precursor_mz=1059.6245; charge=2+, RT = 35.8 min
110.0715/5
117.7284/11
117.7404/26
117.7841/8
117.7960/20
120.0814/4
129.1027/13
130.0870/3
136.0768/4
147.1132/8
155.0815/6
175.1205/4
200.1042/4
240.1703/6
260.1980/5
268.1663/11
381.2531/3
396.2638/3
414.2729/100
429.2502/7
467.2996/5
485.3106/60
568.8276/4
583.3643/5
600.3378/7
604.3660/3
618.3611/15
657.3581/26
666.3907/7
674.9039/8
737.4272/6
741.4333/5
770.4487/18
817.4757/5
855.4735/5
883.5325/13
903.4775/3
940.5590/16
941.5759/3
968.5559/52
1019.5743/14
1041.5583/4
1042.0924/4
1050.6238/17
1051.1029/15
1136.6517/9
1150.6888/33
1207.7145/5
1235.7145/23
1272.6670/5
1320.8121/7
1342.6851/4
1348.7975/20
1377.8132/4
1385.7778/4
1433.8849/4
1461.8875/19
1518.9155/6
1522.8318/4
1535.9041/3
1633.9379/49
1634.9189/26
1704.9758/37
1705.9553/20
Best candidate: AREILSAGGIPAVIIGDAPGIK [99%]
PTMs: none
Share of listed intensity explained: 76%
Bond coverage: 14 of 21
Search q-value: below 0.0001
Protein: F420-dependent methylenetetrahydromethanopterin dehydrogenase (mtd, Q6M099)
Neutral mass: 2117.234 Da
Order not shown by the fragments: A1-L5, S6-A7, P11-A12, P19-G20
Peak labels: y1-H2O (129.10), y1-NH3 (130.09), y1 (147.11), PG internal (155.08), y2 (260.20), GIP internal (268.17), IPAV internal (381.25), y4-H2O (396.26), y4 (414.27), y5 (485.31), b12 2+ (568.83), b5 (583.36), y6 (600.34), b13 2+ (618.36), y7 (657.36), b14-NH3 2+ (666.39), b14 2+ (674.90), b7 (741.43), y8 (770.45), b17 2+ (817.48), b9 (855.47), y9 (883.53), a10 (940.56), b10 (968.56), prec-H2O 2+ (1050.62), prec-NH3 2+ (1051.10), b12 (1136.65), y12 (1150.69), a13 (1207.71), b13 (1235.71), y14 (1320.81), b14 (1348.80), y15 (1377.81), a15 (1433.88), b15 (1461.89), b16 (1518.92), y17 (1535.90), b17 (1633.94), b18 (1704.98)

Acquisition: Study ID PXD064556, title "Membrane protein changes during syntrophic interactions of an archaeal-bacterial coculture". The study's record names Nitratidesulfovibrio vulgaris str. Hildenborough and Methanococcus maripaludis S2. Recorded for this sample: material: whole cells; medium: CCMA medium, anaerobic, 37 °C; time: stationary phase. Digestion enzyme: trypsin. Acquired on Orbitrap Exploris 480 with HCD.